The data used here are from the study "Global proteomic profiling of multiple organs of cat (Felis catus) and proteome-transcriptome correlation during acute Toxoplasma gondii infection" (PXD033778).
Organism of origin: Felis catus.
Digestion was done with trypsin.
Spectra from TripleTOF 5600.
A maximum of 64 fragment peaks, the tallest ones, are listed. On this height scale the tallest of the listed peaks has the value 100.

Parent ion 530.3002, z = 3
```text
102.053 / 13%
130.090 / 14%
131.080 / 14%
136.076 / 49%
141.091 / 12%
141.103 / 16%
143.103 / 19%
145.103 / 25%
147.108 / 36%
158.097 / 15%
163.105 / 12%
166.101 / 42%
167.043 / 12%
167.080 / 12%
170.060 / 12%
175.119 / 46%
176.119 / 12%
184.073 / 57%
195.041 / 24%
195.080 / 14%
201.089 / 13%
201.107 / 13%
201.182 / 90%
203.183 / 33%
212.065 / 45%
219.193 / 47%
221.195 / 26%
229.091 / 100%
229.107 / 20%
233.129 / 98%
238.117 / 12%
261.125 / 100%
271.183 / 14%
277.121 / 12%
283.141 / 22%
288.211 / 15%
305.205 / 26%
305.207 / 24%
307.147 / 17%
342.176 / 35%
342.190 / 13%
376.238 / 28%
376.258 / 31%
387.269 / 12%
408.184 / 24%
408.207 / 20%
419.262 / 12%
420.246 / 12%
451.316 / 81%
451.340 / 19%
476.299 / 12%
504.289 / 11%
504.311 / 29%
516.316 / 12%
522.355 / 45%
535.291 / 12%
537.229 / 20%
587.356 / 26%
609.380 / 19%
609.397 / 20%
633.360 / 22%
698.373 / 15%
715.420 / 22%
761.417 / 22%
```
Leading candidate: [iTRAQ8plex]-AQEQLQAEVLR, 0.90
Formula: C61[13C]7H117N20[15N]O22
Precursor mass error: -6.3 ppm
Explained intensity: 15%
Bond coverage: 10 of 10
Residues whose order the peaks leave open: none
Annotated peaks:
175.119 → y1
271.183 → y2-NH3
288.211 → y2
376.258 → b1
387.269 → y3
504.311 → b2
516.316 → y4
587.356 → y5
633.360 → b3
698.373 → y6-NH3
715.420 → y6
761.417 → b4